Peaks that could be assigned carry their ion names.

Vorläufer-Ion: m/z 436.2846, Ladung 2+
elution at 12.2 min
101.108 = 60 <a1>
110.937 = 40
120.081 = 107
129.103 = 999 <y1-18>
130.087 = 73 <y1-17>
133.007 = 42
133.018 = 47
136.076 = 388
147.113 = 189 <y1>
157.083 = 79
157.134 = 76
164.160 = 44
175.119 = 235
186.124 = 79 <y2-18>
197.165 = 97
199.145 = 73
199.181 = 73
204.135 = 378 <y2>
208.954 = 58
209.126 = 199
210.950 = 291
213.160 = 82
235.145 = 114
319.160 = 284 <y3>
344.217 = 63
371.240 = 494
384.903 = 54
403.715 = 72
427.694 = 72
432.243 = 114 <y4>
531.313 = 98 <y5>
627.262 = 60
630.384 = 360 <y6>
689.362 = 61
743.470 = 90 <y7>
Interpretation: KIVVIDGK
Conf.: 99%
Mods: none; Formula: C40H74N10O11; Theoretical neutral mass: 870.5539 Da; Mass error: +0.9 ppm; Intensity explained: 48%; Bond coverage: 7 of 7; Protein match: Cardiolipin synthase (cls1, Q180Q2); Protein positions: 230-237; Organism: Clostridioides difficile; Precursor neutral mass: 870.555 Da; Order not fixed by the main ion series: none

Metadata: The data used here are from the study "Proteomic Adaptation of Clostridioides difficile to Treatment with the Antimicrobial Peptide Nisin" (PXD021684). The sample comes from Clostridioides difficile 630. Experimental condition: strain: 630Δerm; genotype: wild type; material: cells; medium: brain heart infusion; treatment: none (control, before nisin); time: 0 min; extract: membrane fraction; method: Q Exactive, top10 DDA. The proteins underwent trypsin digestion. MS/MS fragmentation: HCD.